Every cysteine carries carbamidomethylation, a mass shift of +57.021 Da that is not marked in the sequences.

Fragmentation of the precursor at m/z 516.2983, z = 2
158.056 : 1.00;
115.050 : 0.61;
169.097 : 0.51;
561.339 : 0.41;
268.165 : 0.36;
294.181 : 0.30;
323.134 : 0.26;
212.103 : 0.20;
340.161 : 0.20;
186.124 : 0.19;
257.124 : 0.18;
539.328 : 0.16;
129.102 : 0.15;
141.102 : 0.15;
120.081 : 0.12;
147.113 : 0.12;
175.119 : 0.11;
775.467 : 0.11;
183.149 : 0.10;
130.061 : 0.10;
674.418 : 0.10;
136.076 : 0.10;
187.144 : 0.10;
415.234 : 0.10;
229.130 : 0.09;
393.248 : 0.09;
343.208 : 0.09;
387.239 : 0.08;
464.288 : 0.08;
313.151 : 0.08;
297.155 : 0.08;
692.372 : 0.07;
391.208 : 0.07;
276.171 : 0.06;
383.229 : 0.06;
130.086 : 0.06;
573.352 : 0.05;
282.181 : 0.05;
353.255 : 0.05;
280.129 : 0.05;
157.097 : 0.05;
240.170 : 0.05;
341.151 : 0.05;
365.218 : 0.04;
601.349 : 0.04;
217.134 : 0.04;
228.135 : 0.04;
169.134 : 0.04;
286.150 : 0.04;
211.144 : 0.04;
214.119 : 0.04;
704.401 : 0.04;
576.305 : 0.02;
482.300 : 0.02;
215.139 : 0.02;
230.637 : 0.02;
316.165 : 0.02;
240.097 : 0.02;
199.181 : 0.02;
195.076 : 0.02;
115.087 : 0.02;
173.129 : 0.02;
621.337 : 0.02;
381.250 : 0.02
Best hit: (+43.01)-NVTLPAVFK
P(correct): 0.90
Close rivals: none
Chemical formula: C48H78N12O13
Share of listed intensity explained: 50%
Cleavages seen: 8 of 8
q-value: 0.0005
Precursor neutral mass: 1030.582 Da
Order taken from the database: none
Annotated peaks:
120.081	imm. F
129.102	y1-H2O
130.061	a1
130.086	y1-NH3
147.113	y1
158.056	b1
229.130	a2
240.097	b2-NH3
257.124	b2
268.165	internal PAV
276.171	y2-H2O
282.181	internal LPA
294.181	y2
340.161	b3-H2O
381.250	internal LPAV
383.229	internal TLPA
393.248	y3
415.234	internal PAVF
464.288	y4
561.339	y5
621.337	b6-H2O
674.418	y6
775.467	y7

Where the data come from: The sample was sourced from Homo sapiens. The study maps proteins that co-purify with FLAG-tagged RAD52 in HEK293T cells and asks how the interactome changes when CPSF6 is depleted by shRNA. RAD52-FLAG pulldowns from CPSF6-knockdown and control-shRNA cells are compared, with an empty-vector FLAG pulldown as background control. Digestion: trypsin. Fragmentation by HCD; spectra measured on Q Exactive.